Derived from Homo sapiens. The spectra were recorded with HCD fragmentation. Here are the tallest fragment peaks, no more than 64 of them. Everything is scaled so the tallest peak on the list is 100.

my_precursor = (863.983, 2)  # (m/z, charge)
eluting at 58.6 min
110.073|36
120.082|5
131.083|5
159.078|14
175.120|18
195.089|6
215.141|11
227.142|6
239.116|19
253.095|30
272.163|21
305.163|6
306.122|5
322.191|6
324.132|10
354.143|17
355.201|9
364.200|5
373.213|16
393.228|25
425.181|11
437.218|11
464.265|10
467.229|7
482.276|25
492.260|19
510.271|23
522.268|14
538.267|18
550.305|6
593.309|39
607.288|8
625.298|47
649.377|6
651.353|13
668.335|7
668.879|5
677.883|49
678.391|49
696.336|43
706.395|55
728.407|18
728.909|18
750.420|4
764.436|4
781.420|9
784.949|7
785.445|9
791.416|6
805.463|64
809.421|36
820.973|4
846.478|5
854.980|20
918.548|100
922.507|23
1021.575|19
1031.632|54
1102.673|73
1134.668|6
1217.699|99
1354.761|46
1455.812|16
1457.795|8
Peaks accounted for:
Imm-H 110.073
Imm-F 120.082
a2 131.083
b2 159.078
y1 175.120
internal LT 215.141
internal TH 239.116
internal HD 253.095
b3 272.163
y2-NH3 305.163
y2 322.191
internal HDA 324.132
internal THD 354.143
b4-H2O 355.201
b4 373.213
y3 393.228
internal THDA 425.181
internal HDAI 437.218
internal LTHD 467.229
a5 482.276
b5-H2O 492.260
b5 510.271
y4 522.268
y5 593.309
b6-H2O 607.288
b6 625.298
y12-H2O^2 668.879
y12^2 677.883
y12^2 M+1 678.391
b7 696.336
y6 706.395
y13^2 728.407
y13^2 M+1 728.909
y14^2 784.949
y14^2 M+1 785.445
b8-H2O 791.416
y7 805.463
b8 809.421
prec-H2O^2 854.980
y8 918.548
b9 922.507
b10 1021.575
y9 1031.632
y10 1102.673
b11 1134.668
y11 1217.699
y12 1354.761
y13 1455.812
Ranking:
* SALTHDAILVIAEAFR (99%)
Modifications: none
Formula: C78H127N21O23
Explained intensity: 92%
Backbone bonds with an ion: 14 of 15
Observed mass: 1725.951 Da
Order taken from the database: S1-A2